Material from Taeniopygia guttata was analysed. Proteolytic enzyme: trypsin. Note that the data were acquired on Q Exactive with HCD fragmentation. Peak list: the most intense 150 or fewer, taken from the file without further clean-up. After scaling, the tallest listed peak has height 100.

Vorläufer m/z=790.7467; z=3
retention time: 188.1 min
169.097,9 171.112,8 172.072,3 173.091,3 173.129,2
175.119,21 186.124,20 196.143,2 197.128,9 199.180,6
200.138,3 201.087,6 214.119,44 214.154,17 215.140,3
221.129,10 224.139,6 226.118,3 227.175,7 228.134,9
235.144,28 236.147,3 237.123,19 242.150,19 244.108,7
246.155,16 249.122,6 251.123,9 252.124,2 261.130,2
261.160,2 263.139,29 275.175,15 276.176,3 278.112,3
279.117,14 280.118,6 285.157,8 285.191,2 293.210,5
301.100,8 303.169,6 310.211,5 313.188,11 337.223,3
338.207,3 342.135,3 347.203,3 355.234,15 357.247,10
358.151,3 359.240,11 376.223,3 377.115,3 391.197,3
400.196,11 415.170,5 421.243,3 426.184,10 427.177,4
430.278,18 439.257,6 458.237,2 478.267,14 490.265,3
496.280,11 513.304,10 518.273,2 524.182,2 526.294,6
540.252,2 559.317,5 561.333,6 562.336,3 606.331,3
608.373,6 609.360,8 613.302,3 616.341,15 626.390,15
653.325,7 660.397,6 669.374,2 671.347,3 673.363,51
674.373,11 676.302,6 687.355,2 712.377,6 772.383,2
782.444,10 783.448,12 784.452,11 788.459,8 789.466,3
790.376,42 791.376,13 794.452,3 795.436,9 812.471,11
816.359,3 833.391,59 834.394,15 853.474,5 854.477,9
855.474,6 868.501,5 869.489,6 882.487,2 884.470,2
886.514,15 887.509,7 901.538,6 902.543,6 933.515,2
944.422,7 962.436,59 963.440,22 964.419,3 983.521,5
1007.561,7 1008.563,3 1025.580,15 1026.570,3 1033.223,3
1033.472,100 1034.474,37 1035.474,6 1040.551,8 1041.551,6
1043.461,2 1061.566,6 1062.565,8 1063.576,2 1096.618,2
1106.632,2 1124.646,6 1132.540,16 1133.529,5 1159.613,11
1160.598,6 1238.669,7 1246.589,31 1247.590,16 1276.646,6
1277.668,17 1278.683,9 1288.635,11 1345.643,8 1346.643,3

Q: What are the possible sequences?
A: QLITGLWGK(fo)VNVAEC(cam)GGEALAR
Conf.: good

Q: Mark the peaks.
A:
y_1	175.12
y_2	246.16
y_3	359.24
y_4	430.28
y_5	559.32
y_6	616.34
y_7	673.36
y_8	833.39
y_9	962.44
y_10	1033.47
y_11	1132.54
y_12	1246.59
y_13	1345.64
b_2	242.15
b_3	355.23
b_5	513.30
b_6	626.39
b_7	812.47
b_8	869.49
b_9	1025.58
b_10	1124.65
y_8-NH3	816.36
y_9-H2O	944.42
b_2-H2O	224.14
b_3-H2O	337.22
b_3-NH3	338.21
b_4-NH3	439.26
b_5-NH3	496.28
b_6-H2O	608.37
b_6-NH3	609.36
b_7-H2O	794.45
b_7-NH3	795.44
b_9-H2O	1007.56
b_10-H2O	1106.63
a_2	214.15
GL internal	171.11
AE-CO internal	173.09
GK(fo)-CO internal	186.12
IT-H2O internal	197.13
LI-CO internal	199.18
AE internal	201.09
GK(fo) internal	214.12
IT internal	215.14
LI internal	227.18
WG internal	244.11
NVA internal	285.16
GK(fo)V internal	313.19
WGK(fo) internal	400.20
TGLW internal	458.24
y_8 iso1	834.39
y_9 iso1	963.44
b_9-H2O iso1	1008.56
y_10 iso1	1034.47
y_10 iso2	1035.47
y_12 iso1	1247.59
y_13 iso1	1346.64